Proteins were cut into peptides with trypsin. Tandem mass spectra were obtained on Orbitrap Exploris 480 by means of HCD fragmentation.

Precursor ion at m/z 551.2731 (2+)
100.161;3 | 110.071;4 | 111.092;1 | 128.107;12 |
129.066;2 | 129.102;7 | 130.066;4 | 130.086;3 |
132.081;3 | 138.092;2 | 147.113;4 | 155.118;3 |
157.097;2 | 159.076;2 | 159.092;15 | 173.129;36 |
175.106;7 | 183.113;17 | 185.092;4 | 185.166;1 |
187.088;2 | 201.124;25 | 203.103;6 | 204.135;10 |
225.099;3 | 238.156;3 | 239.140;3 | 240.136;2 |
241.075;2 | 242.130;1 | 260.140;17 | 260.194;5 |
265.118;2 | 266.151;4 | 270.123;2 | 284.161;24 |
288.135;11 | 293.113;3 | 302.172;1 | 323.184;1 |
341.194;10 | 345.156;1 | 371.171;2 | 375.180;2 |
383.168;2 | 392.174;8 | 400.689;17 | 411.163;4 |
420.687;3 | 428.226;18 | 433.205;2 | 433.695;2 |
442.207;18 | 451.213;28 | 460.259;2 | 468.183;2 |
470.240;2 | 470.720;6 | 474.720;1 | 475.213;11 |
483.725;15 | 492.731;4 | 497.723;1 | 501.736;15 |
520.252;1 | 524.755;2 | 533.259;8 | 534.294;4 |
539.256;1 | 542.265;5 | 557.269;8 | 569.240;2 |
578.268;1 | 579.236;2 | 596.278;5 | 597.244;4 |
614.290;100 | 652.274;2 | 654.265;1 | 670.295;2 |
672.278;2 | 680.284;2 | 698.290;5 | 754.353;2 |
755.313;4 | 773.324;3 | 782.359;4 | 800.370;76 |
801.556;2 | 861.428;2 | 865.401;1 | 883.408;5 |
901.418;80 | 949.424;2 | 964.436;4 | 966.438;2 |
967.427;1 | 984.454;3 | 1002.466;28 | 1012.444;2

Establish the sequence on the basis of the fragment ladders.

Precursor neutral mass is 1100.532 Da (m/z 551.2731, charge state 2+).

y series (read from the C-terminus; start 19.018, water plus a proton):
y1 147.113: +128.095 = K
y2 204.135: +57.022 = G
y3 341.194: +137.059 = H
y4 428.226: +87.032 = S
y5 557.269: +129.043 = E
y6 614.290: +57.021 = G
y7 800.370: +186.080 = W
y8 901.418: +101.048 = T
y9 1002.466: +101.048 = T
Gap between the last y ion and the whole peptide (MH+): 99.07 = V

b-ion series, N-terminus onward, starting at 1.007 (a proton):
b2 201.124: +200.117 = tentatively L/I + S, or T + V, order unknown
b3 302.172: +101.048 = T

The peptide matched here is VTTWGESHGK; its mass is calculated as 1100.525 Da.

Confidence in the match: 99%
Annotation: {"y1": 147.113, "y2": 204.135, "y3": 341.194, "y4": 428.226, "y5": 557.269, "y6": 614.290, "y7": 800.370, "y7^2+": 400.689, "y8": 901.418, "y8^2+": 451.213, "y9": 1002.466, "y9^2+": 501.736, "b2": 201.124, "b3": 302.172, "y1-18": 129.102, "y1-17": 130.086, "y3-18": 323.184, "y5-18": 539.256, "y6-18": 596.278, "y7-18": 782.359, "y7-17^2+": 392.174, "y8-18": 883.408, "y8-18^2+": 442.207, "y9-18": 984.454, "y9-18^2+": 492.731, "b2-18": 183.113, "b3-18": 284.161, "b4-18": 470.240, "a2": 173.129, "p-18^2+": 542.265, "internal TT-28": 175.106, "internal TT-18": 185.092, "internal TT": 203.103, "internal SH": 225.099, "internal TW-28": 260.140, "internal TW-18": 270.123, "internal TW": 288.135, "internal TWG": 345.156, "internal GESH": 411.163, "imm(H)": 110.071, "imm(W)": 159.092}